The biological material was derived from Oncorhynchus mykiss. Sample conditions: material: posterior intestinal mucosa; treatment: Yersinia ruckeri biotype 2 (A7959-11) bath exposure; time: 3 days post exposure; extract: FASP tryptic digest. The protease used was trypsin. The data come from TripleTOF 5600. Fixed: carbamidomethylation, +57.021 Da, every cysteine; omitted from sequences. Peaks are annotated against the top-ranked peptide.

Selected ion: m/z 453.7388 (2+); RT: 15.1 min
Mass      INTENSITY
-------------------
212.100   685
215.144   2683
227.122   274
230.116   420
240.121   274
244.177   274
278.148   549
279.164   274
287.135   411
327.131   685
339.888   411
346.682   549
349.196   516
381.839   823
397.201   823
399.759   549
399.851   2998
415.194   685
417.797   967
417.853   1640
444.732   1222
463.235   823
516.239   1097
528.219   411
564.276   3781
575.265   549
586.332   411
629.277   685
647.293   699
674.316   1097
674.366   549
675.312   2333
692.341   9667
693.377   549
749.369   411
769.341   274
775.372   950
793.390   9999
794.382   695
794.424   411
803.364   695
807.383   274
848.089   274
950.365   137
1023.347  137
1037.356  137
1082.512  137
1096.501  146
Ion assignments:
y2 +MK: 278.148
y3 +A: 349.196
y4 +N: 463.235
y5 +T: 564.276
y6 +Q: 692.341
y7 +T: 793.390
y7^2: 397.201
y6-H2O: 674.316
y6-NH3: 675.312
y7-H2O: 775.372
precursor-H2O^2: 444.732
int. TQ: 230.116
int. TNA: 287.135
int. QTNA: 415.194
Suggested sequence: ITQTNAMK
Estimated confidence: 99%
Modified residues: none
Chemical formula: C37H67N11O13S
Calculated mass: 905.4641 Da
Bond coverage: 6 of 7
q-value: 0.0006
Observed mass: 905.463 Da
Stretches of unproven order: M7-K8